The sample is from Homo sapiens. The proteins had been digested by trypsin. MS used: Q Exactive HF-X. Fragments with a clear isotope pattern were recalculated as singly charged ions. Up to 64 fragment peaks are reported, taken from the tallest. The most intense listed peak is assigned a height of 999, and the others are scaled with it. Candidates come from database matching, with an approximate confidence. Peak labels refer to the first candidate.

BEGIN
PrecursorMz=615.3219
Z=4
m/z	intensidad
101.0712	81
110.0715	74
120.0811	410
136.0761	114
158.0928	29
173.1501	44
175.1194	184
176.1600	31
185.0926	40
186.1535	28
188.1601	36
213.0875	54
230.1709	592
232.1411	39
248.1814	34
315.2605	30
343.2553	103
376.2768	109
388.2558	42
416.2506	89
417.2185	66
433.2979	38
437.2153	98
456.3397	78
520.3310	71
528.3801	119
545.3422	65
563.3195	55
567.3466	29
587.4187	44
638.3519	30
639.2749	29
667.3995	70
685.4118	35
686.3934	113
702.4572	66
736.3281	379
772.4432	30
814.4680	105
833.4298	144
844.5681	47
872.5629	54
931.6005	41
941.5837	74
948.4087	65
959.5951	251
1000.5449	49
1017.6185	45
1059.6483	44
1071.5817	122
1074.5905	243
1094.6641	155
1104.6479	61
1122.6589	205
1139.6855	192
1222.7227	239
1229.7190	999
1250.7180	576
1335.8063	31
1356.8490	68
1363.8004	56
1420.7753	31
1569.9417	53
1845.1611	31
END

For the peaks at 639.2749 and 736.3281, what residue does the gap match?
The match is proline (P): gap 97.0532, residue mass 97.0528.

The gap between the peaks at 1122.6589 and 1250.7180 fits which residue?
The step is 128.0591; glutamine (Q) has residue mass 128.0586 and matches it.

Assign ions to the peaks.
y1 +R 175.1194, y3 +FD 437.2153, y5 +SD 639.2749, y6 +P 736.3281, y8 +PD 948.4087, b2 +[+229.1629]-K[+229.1629]D 702.4572, b4 +GL 872.5629, b5 +S 959.5951, b6 +Y 1122.6589, b7 +Q 1250.7180, b8 +I 1363.8004, y1-NH3 158.0928, b5-H2O 941.5837, b6-H2O 1104.6479, a4 844.5681, a5 931.6005, a6 1094.6641, a7 1222.7227, a8 1335.8063, imm(Q) 101.0712, imm(F) 120.0811, imm(Y) 136.0761, tag ion 230.1709

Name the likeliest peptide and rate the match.
[+229.1629]-K[+229.1629]DGLSYQIFPDPSDFDR
Conf.: firm, 99%

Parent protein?
Protein LBH (LBH, Q53QV2), residues 37 to 53.

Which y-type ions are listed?
y1, y3, y5, y6 and y8.

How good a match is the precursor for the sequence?
The calculated m/z comes out at 615.3218, for an error of +0.1 ppm.